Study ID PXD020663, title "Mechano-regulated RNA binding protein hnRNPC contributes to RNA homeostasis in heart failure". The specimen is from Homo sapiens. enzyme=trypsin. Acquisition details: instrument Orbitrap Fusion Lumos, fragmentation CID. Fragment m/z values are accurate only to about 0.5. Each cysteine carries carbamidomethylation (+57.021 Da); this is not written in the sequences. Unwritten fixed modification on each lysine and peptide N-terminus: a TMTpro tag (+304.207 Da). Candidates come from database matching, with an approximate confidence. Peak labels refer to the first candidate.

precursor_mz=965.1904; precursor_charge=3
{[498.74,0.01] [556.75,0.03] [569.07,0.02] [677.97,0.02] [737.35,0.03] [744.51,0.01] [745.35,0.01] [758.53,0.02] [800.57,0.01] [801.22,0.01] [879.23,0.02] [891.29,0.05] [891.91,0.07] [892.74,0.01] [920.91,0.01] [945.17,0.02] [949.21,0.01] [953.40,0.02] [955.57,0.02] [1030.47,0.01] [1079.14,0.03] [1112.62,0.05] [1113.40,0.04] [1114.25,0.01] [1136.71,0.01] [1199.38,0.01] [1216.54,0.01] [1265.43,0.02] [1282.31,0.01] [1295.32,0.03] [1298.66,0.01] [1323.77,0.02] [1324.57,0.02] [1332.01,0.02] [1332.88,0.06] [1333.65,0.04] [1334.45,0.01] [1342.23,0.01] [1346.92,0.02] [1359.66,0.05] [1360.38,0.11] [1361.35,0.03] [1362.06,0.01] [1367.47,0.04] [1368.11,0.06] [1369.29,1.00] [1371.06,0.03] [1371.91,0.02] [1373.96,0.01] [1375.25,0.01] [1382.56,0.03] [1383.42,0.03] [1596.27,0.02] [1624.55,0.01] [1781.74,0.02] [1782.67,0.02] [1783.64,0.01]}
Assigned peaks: [(556.75, "b4++"), (737.35, "b1+"), (891.91, "y13++"), (1079.14, "y16++"), (1112.62, "b4+"), (1265.43, "y8+"), (1360.38, "b16++")]
Rank 1: KMEDSVGCLETAEEVKR
Reliability: 0.99
Not ruled out: nothing close
Modifications: only the fixed ones | Monoisotopic mass: 2892.5507 Da | Precursor error: -0.4 ppm | Share of listed intensity explained: 14% | Backbone bonds with an ion: 4 of 16 | Protein's organism: Homo sapiens | Measured neutral mass: 2892.549 Da